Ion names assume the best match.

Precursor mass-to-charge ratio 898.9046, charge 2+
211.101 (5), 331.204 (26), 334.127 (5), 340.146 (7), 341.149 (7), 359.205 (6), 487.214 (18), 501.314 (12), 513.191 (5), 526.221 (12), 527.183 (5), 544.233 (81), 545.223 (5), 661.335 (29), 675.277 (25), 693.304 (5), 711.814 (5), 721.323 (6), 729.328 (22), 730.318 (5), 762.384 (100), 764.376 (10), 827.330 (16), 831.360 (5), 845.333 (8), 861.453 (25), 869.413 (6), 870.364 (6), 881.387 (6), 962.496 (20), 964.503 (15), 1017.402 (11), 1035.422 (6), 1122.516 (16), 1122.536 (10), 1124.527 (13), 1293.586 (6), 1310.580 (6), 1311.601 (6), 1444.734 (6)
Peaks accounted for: y3 at 331.204; y5 at 501.314; y6 at 661.335; y7 at 762.384; y8 at 861.453; y9 at 962.496; y10 at 1122.536; y12 at 1310.580; y13++ at 729.328; b3 at 340.146; b4 at 487.214; b5 at 544.233; b6 at 675.277; b9 at 1035.422; b5-H2O at 526.221; b9-H2O at 1017.402
Top hit: [-18.0106]-EVEFGMC[+57.0215]TVTC[+57.0215]GIGVR, probability 75%
Neutral mass: 1795.795 Da

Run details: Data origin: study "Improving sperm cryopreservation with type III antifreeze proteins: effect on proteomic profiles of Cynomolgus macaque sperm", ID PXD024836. Experimental condition: organism: Macaca fascicularis; material: sperm. Protease used: trypsin. Mass spectrometer used: timsTOF Pro.